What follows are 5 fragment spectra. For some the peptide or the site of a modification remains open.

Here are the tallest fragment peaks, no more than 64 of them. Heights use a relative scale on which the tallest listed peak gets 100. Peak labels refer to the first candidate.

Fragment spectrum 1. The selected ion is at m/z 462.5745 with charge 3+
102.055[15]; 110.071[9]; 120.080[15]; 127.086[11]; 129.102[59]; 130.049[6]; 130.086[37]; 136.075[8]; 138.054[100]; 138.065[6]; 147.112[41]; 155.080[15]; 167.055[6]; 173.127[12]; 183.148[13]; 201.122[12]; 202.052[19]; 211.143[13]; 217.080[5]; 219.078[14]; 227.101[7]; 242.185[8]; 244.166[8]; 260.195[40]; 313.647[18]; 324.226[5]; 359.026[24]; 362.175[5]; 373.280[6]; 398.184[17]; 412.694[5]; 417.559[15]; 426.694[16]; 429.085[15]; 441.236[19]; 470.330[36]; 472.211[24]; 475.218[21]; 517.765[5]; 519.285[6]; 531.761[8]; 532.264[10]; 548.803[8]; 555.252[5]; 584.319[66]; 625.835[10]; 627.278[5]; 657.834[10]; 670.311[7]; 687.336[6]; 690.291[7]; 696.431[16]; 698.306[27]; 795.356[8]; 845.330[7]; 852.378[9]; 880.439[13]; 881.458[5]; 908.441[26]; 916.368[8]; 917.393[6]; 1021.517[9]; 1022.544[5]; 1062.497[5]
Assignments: y1 +K = 147.112, y2 +L = 260.195, y3 +I = 373.280, y4 +P = 470.330, y6 +PE = 696.431, y9^2+ +ERD = 548.803, y10^2+ +A = 584.319, y11^2+ +M(+15.99) = 657.834, b2 +AM(+15.99) = 219.078, b6 = 690.291, b8 +PE = 916.368, y1-H2O = 129.102, y1-NH3 = 130.086, y2-H2O = 242.185, y11-CH4SO^2+ = 625.835, b2-CH4SO = 155.080, b8-CH4SO = 852.378, b10-NH3^2+ = 555.252, prec-CH4SO^3+ = 441.236, internal-PIL = 324.226, internal-AERD = 472.211, immonium E = 102.055
Best hit: AM(+15.99)AERDPEPILK
Estimated confidence: 99%
Molecular formula: C59H100N16O20S
Protein match: Dihydropteroate synthase (GXM18_01145, A0ABX6J5X4)
Organism: Blautia producta
Order taken from the database: E4-D6, P7-E8

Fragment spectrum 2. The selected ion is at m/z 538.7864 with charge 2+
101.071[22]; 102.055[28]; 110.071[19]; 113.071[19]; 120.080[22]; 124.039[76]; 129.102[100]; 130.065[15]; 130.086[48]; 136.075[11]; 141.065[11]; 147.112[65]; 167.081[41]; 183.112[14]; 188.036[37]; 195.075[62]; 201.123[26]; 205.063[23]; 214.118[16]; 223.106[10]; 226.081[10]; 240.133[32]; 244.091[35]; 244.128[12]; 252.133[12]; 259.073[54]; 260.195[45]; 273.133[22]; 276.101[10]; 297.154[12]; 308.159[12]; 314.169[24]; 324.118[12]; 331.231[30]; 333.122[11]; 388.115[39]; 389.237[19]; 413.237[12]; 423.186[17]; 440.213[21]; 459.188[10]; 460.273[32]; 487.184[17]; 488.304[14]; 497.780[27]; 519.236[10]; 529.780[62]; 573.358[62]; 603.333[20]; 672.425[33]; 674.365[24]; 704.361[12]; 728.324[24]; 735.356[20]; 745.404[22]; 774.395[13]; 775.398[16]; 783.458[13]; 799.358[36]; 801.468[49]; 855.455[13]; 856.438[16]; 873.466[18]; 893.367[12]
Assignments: y1 +K = 147.112, y2 +I = 260.195, y3 +A = 331.231, y4 +E = 460.273, y5 +L = 573.358, y6 +V = 672.425, y7 +E = 801.468, b2 +QM(+15.99) = 276.101, y1-H2O = 129.102, y1-NH3 = 130.086, y7-H2O = 783.458, b2-NH3 = 259.073, b3-NH3 = 388.115, b4-CH4SO = 440.213, b4-NH3 = 487.184, b6-H2O = 728.324, b7-H2O = 799.358, a1 = 101.071, prec-H2O^2+ = 529.780, internal-LEA = 314.169, internal-VLEA = 413.237, immonium E = 102.055
Best hit: QM(+15.99)EVLEAIK
Estimated confidence: 99%
Molecular formula: C46H81N11O16S
Protein match: Dihydropteroate synthase (GXM18_01145, A0ABX6J5X4)
Organism: Blautia producta
Order taken from the database: Q1-M2

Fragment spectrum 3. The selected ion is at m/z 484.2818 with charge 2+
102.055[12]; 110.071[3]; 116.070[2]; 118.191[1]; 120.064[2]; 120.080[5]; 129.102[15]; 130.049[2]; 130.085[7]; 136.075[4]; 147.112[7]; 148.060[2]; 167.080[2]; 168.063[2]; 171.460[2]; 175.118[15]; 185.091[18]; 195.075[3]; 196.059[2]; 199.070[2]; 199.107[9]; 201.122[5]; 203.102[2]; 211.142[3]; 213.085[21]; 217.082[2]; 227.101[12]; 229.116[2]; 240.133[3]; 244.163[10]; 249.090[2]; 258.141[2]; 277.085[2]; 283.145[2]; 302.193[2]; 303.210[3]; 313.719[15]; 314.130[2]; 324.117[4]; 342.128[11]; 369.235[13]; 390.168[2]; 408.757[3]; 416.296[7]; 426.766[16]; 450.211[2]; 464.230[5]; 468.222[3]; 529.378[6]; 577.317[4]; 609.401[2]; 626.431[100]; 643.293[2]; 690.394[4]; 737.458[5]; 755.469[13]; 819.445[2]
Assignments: y1 +R = 175.118, y2 +K = 303.210, y3 +L = 416.296, y4 +I = 529.378, y5 +P = 626.431, y5^2+ = 313.719, y6 +E = 755.469, y7^2+ +P = 426.766, b2 +DP = 213.085, b3 +E = 342.128, y5-NH3 = 609.401, y6-H2O = 737.458, y6-H2O^2+ = 369.235, b2-H2O = 195.075, b3-H2O = 324.117, a2 = 185.091, a3 = 314.130, internal-PE-CO = 199.107, internal-PI = 211.142, internal-PE = 227.101, immonium E = 102.055
Best hit: DPEPILKR
Estimated confidence: 99%
Molecular formula: C43H74N12O13
Protein match: Dihydropteroate synthase (GXM18_01145, A0ABX6J5X4)
Organism: Blautia producta
Order taken from the database: none

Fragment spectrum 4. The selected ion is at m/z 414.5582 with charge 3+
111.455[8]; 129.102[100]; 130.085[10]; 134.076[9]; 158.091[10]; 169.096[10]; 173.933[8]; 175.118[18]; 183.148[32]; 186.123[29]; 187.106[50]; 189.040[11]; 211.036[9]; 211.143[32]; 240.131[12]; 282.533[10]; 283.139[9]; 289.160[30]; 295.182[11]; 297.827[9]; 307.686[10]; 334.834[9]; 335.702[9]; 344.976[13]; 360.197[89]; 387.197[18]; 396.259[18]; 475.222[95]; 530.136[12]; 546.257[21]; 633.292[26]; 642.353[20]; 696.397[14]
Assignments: y1 +R = 175.118, y3 +GG = 289.160, y4 +A = 360.197, y5 +D = 475.222, y6 +A = 546.257, y7 +S = 633.292, b2 +GK = 186.123, b4 +PI = 396.259, b7 +VNS = 696.397, y1-NH3 = 158.091, b2-NH3 = 169.096, internal-PI-CO = 183.148, internal-PI = 211.143
Best hit: GKPIVNSADAGGR
Estimated confidence: 99%
Molecular formula: C51H88N18O18
Protein match: Dihydropteroate synthase (GXM18_01145, A0ABX6J5X4)
Organism: Blautia producta
Order taken from the database: G1-K2, P3-I4, V5-N6

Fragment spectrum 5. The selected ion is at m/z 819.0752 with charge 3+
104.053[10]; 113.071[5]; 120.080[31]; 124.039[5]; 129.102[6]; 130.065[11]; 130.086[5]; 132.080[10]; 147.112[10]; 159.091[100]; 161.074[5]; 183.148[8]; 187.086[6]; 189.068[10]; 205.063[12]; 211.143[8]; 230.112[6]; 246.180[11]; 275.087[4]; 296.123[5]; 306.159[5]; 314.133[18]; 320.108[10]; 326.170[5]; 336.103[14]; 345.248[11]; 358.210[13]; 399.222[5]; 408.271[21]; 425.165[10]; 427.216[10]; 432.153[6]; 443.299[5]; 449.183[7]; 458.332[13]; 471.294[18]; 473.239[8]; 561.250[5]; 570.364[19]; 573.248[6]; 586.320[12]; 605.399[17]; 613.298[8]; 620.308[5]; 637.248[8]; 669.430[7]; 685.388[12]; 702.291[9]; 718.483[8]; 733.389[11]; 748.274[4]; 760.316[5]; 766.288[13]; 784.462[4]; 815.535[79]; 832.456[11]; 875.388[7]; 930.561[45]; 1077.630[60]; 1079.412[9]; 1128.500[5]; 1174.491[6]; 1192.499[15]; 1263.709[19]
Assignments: y1 +K = 147.112, y2 +V = 246.180, y3 +V = 345.248, y4 +L = 458.332, y5 +F = 605.399, y6 +L = 718.483, y7 +P = 815.535, y7^2+ = 408.271, y8 +D = 930.561, y9 +F = 1077.630, y10 +W = 1263.709, b2 +GM(+15.99) = 205.063, b3 +M = 336.103, b4 +L = 449.183, b6 +GM = 637.248, b7 +E = 766.288, b10 +PTD = 1079.412, b11 +L = 1192.499, y1-H2O = 129.102, y1-NH3 = 130.086, b6-CH4SO = 573.248, b7-CH4SO = 702.291, b7-H2O = 748.274, b11-CH4SO = 1128.500, b11-H2O = 1174.491, internal-GM-CO = 161.074, internal-PL-CO = 183.148, internal-GM = 189.068, internal-PL = 211.143, internal-PTD-H2O = 296.123, internal-PTD = 314.133, internal-DPL = 326.170, internal-PLF = 358.210, internal-PTDL = 427.216, internal-PLFL = 471.294, internal-FDPL = 473.239, internal-PLFLV = 570.364, internal-PTDLW = 613.298, internal-PLFLVV = 669.430, immonium M = 104.053, immonium F = 120.080, immonium W = 159.091
Best hit: GM(+15.99)MLGMEPTDLWFDPLFLVVK
Estimated confidence: 70%
Close rivals: GMM(+15.99)LGMEPTDLWFDPLFLVVK, 25%
Protein match: Dihydropteroate synthase (GXM18_01145, A0ABX6J5X4)
Organism: Blautia producta

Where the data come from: The sample was obtained from Blautia producta ATCC 27340 = DSM 2950. Recorded for this sample: strain: DSM 2950; genome: CP039126; material: cells; time: exponential phase; medium: YCFA; extract: low-molecular-weight fraction, basic depletion (ACN/TEAB). The proteins were cleaved with trypsin. These are HCD spectra.